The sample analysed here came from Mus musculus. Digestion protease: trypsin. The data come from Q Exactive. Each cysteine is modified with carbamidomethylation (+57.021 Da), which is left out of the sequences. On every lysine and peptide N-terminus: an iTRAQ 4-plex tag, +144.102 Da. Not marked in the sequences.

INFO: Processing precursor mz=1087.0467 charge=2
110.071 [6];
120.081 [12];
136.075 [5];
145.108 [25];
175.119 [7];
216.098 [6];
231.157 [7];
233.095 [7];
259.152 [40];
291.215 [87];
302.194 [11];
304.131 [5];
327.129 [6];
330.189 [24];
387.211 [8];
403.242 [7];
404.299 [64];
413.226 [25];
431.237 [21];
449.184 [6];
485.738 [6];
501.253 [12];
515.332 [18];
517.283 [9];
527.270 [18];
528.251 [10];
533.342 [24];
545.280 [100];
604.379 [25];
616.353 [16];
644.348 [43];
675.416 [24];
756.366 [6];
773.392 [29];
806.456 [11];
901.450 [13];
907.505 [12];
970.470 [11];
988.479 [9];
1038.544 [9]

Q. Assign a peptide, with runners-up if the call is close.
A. NATNVEQSFMTMAAEIK
Match probability: 0.99

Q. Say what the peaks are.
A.
| m/z | ion |
|---|---|
| 545.280 | b(4) |
| 291.215 | y(1) |
| 404.299 | y(2) |
| 644.348 | b(5) |
| 259.152 | b(1) |
| 773.392 | b(6) |
| 145.108 | tag ion |
| 604.379 | y(4) |
| 413.226 | b(3)-H2O |
| 330.189 | b(2) |
| 533.342 | y(3) |
| 675.416 | y(5) |
| 431.237 | b(3) |
| 527.270 | b(4)-H2O |
| 515.332 | y(3)-H2O |
| 616.353 | a(5) |
| 901.450 | b(7) |
| 907.505 | y(7) |
| 120.081 | imm(F) |
| 302.194 | a(2) |
| 806.456 | y(6) |
| 970.470 | b(8)-H2O |
| 528.251 | b(4)-NH3 |
| 517.283 | a(4) |
| 1038.544 | y(8) |
| 988.479 | b(8) |
| 231.157 | a(1) |
| 403.242 | a(3) |
| 233.095 | int MT |
| 216.098 | int TN |
| 756.366 | b(6)-NH3 |
| 304.131 | int TMA |

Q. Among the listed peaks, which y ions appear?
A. y1, y2, y3, y4, y5, y6, y7 and y8.

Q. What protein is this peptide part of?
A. Ras-related protein Rab-1A (Rab1a, P62821), residues 157 to 173.